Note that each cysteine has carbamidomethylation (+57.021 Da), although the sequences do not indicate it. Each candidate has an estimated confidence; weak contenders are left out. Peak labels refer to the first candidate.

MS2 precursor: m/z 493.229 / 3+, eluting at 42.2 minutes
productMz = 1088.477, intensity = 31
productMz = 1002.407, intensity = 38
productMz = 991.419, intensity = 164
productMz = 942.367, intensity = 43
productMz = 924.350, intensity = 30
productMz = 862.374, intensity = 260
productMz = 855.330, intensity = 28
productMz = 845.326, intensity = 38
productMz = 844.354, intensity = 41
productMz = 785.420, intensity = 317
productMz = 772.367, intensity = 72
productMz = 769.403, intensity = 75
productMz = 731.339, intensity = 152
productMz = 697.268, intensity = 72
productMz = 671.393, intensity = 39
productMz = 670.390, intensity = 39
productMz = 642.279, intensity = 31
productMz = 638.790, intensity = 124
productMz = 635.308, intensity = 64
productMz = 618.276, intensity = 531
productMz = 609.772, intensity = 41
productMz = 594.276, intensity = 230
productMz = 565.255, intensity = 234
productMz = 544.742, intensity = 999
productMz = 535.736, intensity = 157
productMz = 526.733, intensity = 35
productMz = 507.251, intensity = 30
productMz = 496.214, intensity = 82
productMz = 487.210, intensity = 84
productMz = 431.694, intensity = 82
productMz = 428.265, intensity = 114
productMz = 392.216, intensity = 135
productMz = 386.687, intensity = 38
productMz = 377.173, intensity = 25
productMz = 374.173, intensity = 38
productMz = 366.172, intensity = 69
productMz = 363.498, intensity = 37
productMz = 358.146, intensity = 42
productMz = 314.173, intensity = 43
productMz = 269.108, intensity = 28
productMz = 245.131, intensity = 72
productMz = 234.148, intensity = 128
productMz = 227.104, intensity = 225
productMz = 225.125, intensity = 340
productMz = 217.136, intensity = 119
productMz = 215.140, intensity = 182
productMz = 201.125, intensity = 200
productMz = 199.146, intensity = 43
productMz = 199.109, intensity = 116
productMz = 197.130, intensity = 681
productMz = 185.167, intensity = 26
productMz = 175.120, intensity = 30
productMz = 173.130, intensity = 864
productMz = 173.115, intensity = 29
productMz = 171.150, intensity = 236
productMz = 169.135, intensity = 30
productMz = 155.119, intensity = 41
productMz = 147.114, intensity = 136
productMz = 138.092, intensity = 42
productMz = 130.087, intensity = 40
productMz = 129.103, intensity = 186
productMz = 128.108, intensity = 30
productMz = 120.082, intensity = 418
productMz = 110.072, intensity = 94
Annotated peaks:
mz,ion
147.114,y(1)
234.148,y(2)
392.216,y(4)
507.251,y(5)
594.276,y(6)
731.339,y(7)
366.172,y(7)++
862.374,y(8)
431.694,y(8)++
991.419,y(9)
496.214,y(9)++
1088.477,y(10)
544.742,y(10)++
363.498,y(10)+++
618.276,y(11)++
129.103,y(1)-H2O
130.087,y(1)-NH3
487.210,y(9)-H2O++
535.736,y(10)-H2O++
609.772,y(11)-NH3++
225.125,b(2)-H2O
215.140,a(2)
199.109,internal PE-CO
217.136,internal FP-CO
227.104,internal PE
245.131,internal FP
269.108,internal MH
358.146,internal PEM
374.173,internal FPE
697.268,internal PEMHSD
110.072,imm H
120.082,imm F
First choice: [+42.0106]-SIFPEMHSDSASK
Confidence: 99%
Formula: C63H96N16O23S | Calculated mass: 1476.6555 Da | Intensity explained: 59% | Bond coverage: 10 of 12 | Protein match: Rho GTPase-activating protein 17 (ARHGAP17, Q68EM7) | Position in protein: 850-862

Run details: Derived from Homo sapiens. Proteins were digested with trypsin. The peptide ions were fragmented by HCD.